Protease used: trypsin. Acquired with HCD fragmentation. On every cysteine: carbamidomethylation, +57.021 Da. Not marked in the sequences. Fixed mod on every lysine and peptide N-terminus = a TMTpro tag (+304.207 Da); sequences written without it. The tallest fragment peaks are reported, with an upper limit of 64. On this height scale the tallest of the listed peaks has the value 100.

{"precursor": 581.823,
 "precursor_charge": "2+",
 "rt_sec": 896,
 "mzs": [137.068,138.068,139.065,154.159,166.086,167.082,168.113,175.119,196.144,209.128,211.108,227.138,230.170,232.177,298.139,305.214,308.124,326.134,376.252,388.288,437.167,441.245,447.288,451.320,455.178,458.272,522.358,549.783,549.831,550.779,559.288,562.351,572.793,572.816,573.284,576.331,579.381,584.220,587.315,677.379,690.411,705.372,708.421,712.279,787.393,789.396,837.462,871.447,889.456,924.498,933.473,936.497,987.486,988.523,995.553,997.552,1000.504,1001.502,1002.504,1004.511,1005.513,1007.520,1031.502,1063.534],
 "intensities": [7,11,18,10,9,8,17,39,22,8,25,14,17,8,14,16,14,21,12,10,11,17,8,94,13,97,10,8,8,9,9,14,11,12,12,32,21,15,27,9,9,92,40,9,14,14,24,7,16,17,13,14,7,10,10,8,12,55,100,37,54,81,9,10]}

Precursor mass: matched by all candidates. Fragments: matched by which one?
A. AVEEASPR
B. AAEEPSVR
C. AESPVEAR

Final answer: B, AAEEPSVR. Totals of matched b and y ions: 5 for A, 10 for B and 4 for C.

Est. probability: 0.99
Interpreted peaks:
175.119,y1
305.214,intact tag
376.252,b1
441.245,y4-NH3
447.288,b2
458.272,y4
572.816,precursor-H2O 2+
576.331,b3
587.315,y5
677.379,a4
705.372,b4
787.393,y7
871.447,b6-H2O
889.456,b6
988.523,b7